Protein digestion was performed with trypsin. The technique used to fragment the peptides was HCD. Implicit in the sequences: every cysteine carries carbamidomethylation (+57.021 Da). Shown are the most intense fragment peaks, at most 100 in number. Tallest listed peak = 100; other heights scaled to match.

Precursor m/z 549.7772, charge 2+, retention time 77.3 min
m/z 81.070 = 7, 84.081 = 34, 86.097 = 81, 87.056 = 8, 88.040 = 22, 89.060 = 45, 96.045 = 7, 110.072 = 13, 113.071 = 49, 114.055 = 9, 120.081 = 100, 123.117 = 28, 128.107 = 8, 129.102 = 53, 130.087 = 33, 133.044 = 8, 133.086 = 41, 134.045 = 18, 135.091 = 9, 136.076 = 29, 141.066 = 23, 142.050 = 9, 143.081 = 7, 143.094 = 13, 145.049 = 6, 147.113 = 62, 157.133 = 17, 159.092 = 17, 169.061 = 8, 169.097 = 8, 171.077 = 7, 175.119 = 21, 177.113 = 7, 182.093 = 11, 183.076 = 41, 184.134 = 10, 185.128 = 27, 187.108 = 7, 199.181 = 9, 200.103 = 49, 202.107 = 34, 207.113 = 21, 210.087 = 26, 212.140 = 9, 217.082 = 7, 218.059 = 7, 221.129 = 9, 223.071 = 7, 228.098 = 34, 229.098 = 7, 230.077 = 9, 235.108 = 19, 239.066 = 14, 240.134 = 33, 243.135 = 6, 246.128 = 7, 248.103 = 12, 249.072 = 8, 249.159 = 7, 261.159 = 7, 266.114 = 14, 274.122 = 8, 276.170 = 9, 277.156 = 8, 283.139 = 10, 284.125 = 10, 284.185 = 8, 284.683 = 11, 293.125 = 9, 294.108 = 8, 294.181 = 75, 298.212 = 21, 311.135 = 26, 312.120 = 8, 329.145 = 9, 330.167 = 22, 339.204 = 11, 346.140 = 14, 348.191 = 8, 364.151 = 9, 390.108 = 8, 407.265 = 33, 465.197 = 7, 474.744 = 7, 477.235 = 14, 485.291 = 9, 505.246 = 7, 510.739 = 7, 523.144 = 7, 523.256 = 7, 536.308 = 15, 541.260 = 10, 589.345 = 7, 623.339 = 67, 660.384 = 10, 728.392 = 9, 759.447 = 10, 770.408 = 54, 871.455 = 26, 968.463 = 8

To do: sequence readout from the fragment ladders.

Charge 2+ and m/z 549.7772 put the neutral mass of the precursor at 1097.540 Da.

y series, reading in from the C-terminus, initial value water plus a proton (19.018):
y1 147.113: +128.095 = K
y2 294.181: +147.068 = F
y3 407.265: +113.084 = L/I
y4 536.308: +129.043 = E
y5 623.339: +87.031 = S
y6 770.408: +147.069 = F
y7 871.455: +101.047 = T
From the final y ion to the whole peptide (MH+): 227.09 = unidentified residues

From the N-terminus, the b series, with one proton (1.007) as its origin:
b1 141.066: +140.059 = N with the terminal +26.02
b2 228.098: +87.032 = S
b3 329.145: +101.047 = T

This spectrum was matched to (+26.02)-NSTFSELFK, which has a computed mass of 1097.539 Da. These steps cannot tell L from I.

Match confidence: 90%
Explained peaks: {"y1": 147.11, "y2": 294.18, "y3": 407.27, "y4": 536.31, "y5": 623.34, "y6": 770.41, "y7": 871.46, "b1": 141.07, "b2": 228.10, "b3": 329.15, "y1-18": 129.10, "y1-17": 130.09, "y2-18": 276.17, "y2-17": 277.16, "b2-18": 210.09, "b3-18": 311.14, "b3-17": 312.12, "a1": 113.07, "a2": 200.10, "p-17^2+": 541.26, "internal-FS-28": 207.11, "internal-SE": 217.08, "internal-FS": 235.11, "internal-EL": 243.14, "internal-LF": 261.16, "internal-SEL": 330.17, "internal-FSE-18": 346.14, "internal-FSE": 364.15, "internal-TFSE": 465.20, "internal-FSEL": 477.24, "Imm-K-17": 84.08, "Imm-L/I": 86.10, "Imm-N": 87.06, "Imm-F": 120.08}